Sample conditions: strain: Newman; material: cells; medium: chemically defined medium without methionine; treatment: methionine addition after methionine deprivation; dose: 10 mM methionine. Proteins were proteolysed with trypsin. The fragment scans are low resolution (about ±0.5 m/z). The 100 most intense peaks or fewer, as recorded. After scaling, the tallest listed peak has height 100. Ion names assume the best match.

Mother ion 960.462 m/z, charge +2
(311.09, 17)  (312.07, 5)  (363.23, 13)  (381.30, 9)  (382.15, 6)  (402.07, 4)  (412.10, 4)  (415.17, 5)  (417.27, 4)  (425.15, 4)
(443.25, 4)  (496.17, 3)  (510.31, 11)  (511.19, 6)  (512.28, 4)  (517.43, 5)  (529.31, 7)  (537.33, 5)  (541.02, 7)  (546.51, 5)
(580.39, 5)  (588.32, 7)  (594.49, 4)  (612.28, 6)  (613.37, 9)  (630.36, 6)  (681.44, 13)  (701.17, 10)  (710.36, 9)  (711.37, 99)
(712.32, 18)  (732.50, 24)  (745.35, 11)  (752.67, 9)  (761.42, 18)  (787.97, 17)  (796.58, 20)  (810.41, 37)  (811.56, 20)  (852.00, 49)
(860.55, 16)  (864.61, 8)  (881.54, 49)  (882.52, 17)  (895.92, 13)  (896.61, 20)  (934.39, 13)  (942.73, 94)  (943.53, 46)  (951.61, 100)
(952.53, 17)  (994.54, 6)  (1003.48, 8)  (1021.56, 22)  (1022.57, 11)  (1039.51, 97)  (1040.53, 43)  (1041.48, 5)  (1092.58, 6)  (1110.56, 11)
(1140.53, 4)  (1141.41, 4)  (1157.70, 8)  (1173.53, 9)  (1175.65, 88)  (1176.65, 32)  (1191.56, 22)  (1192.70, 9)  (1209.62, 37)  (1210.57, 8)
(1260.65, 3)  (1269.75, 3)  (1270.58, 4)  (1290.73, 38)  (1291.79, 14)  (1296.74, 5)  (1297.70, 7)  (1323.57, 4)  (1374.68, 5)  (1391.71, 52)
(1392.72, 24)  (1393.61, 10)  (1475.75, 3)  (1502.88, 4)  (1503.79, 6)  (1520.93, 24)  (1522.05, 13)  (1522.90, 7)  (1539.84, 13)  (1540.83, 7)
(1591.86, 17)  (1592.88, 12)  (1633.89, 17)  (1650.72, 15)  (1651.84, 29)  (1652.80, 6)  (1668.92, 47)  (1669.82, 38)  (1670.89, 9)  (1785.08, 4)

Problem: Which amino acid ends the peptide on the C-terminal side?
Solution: Residue: lysine (K).

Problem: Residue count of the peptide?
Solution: 18 amino acid residues.

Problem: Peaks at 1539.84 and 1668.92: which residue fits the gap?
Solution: The residue matching the gap of 129.08 is glutamate (E), residue mass 129.04.

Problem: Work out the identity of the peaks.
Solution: 381.30 (y3 +EPK[Label:13C(6)15N(2)]); 510.31 (y4 +E); 711.37 (y6 +SN); 810.41 (y7 +V); 881.54 (y8 +A); 952.53 (y9 +A); 1039.51 (y10 +S); 1175.65 (y11 +K[Label:13C(6)15N(2)]); 588.32 (y11++); 1290.73 (y12 +D); 1391.71 (y13 +T); 1591.86 (y15 +AE); 796.58 (y15++); 860.55 (y16++ +Q); 895.92 (y17++ +A); 529.31 (b5); 630.36 (b6 +T); 745.35 (b7 +D); 1110.56 (b11); 1209.62 (b12 +V); 1296.74 (b13 +S); 1539.84 (b15 +NE); 1668.92 (b16 +E); 363.23 (y3-H2O); 1157.70 (y11-H2O); 1374.68 (y13-NH3); 1502.88 (y14-H2O); 1503.79 (y14-NH3); 311.09 (b3-H2O); 612.28 (b6-H2O); 613.37 (b6-NH3); 1092.58 (b11-H2O); 1191.56 (b12-H2O); 1650.72 (b16-H2O); 1651.84 (b16-NH3); 1021.56 (y10-H2O or b10-H2O); 951.61 (p-H2O++); 712.32 (y6 isotope); 811.56 (y7 isotope); 882.52 (y8 isotope); 1040.53 (y10 isotope); 1176.65 (y11 isotope); 1192.70 (b12-H2O isotope); 1210.57 (b12 isotope); 1291.79 (y12 isotope); 1540.83 (b15 isotope); 1592.88 (y15 isotope); 1652.80 (b16-NH3 isotope); 1669.82 (b16 isotope)

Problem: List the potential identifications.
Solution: EAQAETDK[Label:13C(6)15N(2)]SAAVSNEEPK[Label:13C(6)15N(2)] (very strong, 99%)

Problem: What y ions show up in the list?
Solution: y3, y4, y6, y7, y8, y9, y10, y11, y12, y13, y15, y16 and y17.

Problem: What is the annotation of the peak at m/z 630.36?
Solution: The ion b6 accounts for m/z 630.36: the first 6 residues (EAQAET), charge 1+.